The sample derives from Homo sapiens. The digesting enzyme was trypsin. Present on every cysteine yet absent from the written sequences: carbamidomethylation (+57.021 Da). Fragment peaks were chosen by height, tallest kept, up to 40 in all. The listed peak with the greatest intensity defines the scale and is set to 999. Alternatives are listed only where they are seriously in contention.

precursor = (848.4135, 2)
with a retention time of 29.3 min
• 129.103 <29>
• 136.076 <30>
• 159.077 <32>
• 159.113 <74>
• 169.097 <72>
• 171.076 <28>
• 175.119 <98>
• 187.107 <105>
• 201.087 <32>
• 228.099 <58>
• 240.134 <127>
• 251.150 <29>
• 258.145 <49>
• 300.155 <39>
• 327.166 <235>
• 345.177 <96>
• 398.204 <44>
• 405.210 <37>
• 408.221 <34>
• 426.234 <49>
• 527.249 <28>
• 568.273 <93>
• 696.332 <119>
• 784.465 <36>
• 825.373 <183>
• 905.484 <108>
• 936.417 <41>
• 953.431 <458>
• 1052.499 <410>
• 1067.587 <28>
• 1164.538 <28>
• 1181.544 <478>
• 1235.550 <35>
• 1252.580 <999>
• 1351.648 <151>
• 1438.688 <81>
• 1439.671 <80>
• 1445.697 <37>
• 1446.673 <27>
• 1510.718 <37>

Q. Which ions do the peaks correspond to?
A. [(175.119, "y1 +R"), (405.210, "y3 +TE"), (568.273, "y4 +Y"), (696.332, "y5 +Q"), (825.373, "y6 +E"), (953.431, "y7 +Q"), (1052.499, "y8 +V"), (1181.544, "y9 +E"), (1252.580, "y10 +A"), (1351.648, "y11 +V"), (1438.688, "y12 +S"), (187.107, "b2 +VS"), (258.145, "b3 +A"), (345.177, "b4 +S"), (1235.550, "y10-NH3"), (169.097, "b2-H2O"), (240.134, "b3-H2O"), (327.166, "b4-H2O"), (426.234, "b5-H2O"), (159.113, "a2"), (159.077, "internal-SA"), (201.087, "internal-AE"), (300.155, "internal-VAE"), (136.076, "imm Y")]

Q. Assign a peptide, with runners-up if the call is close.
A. VSASVAEVQEQYTER
Chance of being right: 99%

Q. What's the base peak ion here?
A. m/z 1252.580 is assigned as y10, that is, the last 10 residues (AEVQEQYTER), charge 1+.

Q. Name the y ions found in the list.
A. y1, y3, y4, y5, y6, y7, y8, y9, y10, y11 and y12.

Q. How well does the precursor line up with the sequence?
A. The mass error is +0.8 ppm, as the calculated m/z is 848.4128.

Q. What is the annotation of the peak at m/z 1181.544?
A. For m/z 1181.544, the assignment is y9: the last 9 residues (EVQEQYTER), charge 1+.